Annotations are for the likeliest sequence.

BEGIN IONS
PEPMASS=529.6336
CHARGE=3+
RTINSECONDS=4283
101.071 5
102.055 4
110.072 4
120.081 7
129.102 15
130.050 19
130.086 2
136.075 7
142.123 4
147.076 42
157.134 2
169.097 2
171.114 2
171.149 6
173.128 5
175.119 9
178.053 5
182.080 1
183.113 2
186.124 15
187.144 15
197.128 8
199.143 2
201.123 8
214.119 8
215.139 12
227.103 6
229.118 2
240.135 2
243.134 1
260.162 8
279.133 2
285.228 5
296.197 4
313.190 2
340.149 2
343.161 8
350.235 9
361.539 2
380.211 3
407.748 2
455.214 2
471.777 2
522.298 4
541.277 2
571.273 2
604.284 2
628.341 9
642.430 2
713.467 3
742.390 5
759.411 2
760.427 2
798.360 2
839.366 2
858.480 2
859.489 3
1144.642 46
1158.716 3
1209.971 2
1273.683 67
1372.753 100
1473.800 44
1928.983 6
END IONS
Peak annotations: y1 +R (175.119) | y6²⁺ (350.235) | y7²⁺ +D (407.748) | y8²⁺ +Q (471.777) | y9²⁺ +T (522.298) | y10 +T (1144.642) | y11 +E (1273.683) | y12 +V (1372.753) | y13 +T (1473.800) | b2 +LT (215.139) | y11-H2O²⁺ (628.341) | b2-H2O (197.128) | b3-H2O (296.197) | a2 (187.144) | int(TV-CO) (173.128) | int(TV-H2O) (183.113) | int(TV) (201.123) | int(VE) (229.118) | immonium Q (101.071) | immonium E (102.055)
ID: LTVETTQDILRAAR
Estimated confidence: almost certain
Also possible: none
Mods: none
Protein's organism: Mus musculus
Precursor neutral mass: 1585.879 Da

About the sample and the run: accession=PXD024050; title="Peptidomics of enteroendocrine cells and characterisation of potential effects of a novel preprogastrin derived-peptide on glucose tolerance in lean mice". The sample is from Mus musculus. The analysis was done without digesting the sample with a protease. Measurements were performed with Q Exactive as the instrument.